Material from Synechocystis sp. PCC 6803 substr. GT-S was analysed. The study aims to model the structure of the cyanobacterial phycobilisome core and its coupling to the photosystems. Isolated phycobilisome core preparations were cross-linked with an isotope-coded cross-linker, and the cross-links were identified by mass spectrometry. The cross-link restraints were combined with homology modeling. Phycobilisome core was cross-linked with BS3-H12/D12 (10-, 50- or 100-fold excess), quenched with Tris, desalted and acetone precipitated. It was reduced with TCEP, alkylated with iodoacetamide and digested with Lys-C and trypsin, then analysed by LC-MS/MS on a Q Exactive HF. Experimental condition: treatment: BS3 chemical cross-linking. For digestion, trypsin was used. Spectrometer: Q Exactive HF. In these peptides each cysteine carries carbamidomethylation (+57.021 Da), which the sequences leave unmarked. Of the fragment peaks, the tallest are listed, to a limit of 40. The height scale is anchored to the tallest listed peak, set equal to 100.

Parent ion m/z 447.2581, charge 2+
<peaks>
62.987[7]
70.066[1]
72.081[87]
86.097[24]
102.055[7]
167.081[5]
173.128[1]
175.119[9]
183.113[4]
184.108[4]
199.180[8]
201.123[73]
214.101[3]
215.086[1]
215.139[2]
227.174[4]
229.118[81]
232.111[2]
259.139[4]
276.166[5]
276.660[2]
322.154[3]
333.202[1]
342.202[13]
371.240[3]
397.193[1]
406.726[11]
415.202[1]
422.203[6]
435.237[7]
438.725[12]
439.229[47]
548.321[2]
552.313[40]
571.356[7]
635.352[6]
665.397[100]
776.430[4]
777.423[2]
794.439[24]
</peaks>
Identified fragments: 72.081 is imm V, 86.097 is imm L/I, 102.055 is imm E, 175.119 is y1, 199.180 is LI-CO internal, 201.123 is a2, 227.174 is LI internal, 229.118 is b2, 259.139 is y2-NH3, 276.166 is y2, 276.660 is y4^2, 333.202 is y5^2, 342.202 is b3, 422.203 is y3-NH3, 439.229 is y3, 552.313 is y4, 665.397 is y5, 776.430 is y6-H2O, 794.439 is y6
Shortlist:
#1 VELIYTR - 99%
Modified residues: none | Elemental formula: C41H68N10O12 | Calculated mass: 892.5018 Da | Error: -0.2 ppm | Share of listed intensity explained: 86% | Source protein: ATP synthase gamma chain (atpG, P17253) | Stretches of unproven order: none